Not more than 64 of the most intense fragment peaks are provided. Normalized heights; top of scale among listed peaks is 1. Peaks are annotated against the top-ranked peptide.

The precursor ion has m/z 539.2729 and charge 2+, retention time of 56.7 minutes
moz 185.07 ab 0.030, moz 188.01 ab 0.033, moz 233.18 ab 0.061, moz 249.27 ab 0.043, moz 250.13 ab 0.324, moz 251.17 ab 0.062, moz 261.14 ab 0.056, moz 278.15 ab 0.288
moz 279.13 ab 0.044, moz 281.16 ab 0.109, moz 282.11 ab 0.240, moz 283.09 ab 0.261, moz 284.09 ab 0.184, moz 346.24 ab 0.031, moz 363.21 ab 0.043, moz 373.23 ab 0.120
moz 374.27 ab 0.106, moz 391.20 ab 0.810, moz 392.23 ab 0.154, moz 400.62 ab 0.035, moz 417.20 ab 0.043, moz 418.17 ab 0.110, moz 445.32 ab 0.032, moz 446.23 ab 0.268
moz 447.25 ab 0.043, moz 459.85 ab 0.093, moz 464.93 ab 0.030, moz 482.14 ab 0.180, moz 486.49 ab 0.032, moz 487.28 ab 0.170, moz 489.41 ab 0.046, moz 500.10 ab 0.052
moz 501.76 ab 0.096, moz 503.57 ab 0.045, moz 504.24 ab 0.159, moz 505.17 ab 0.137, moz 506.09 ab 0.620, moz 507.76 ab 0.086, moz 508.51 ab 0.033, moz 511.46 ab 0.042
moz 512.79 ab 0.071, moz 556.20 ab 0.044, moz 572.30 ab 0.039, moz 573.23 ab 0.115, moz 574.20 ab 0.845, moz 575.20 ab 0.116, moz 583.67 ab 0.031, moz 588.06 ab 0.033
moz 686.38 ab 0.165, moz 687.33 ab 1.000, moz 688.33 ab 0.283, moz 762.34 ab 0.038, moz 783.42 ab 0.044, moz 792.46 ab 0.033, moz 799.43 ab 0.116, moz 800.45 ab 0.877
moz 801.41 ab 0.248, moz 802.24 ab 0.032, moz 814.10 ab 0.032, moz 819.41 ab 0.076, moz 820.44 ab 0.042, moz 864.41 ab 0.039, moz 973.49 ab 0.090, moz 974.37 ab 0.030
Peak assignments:
185.07: y1
250.13: a2
261.14: b2-17
278.15: b2
363.21: a3
373.23: b3-18
391.20: b3
392.23: b3 iso1
446.23: y3
447.25: y3 iso1
487.28: b4-17
504.24: b4
556.20: y4-18
574.20: y4
575.20: y4 iso1
687.33: y5
688.33: y5 iso1
783.42: y6-17
792.46: b6
800.45: y6
801.41: y6 iso1
Best match: NYLLQC(+57.02)TR(+10.01) (0.99)
Modifications: carbamidomethylation on C6 and a heavy SILAC label on R8 | Elemental formula: C39[13C]6H74N10[15N]4O14S | Theoretical neutral mass: 1076.5312 Da | Intensity explained: 61% | Bond coverage: 6 of 7 | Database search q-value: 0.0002 | Protein: Vacuolar protein sorting-associated protein 35 (VPS35, Q96QK1) | Protein positions: 151-158 | Organism: Homo sapiens | Measured neutral mass: 1076.531 Da

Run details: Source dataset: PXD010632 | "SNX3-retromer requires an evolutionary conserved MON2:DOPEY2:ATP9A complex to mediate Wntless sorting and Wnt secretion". Sample source (organism): Homo sapiens. Experimental condition: strain: RPE-1; material: cell lysate; extract: GFP nanotrap immunoprecipitation; silac channels: GFP (light), GFP-SNX3 (medium), GFP-SNX12 (heavy). Proteins were proteolysed with trypsin. Instrument used: LTQ Orbitrap Velos. Fragmentation used: CID. MS2 resolution: low (0.5 m/z tolerance).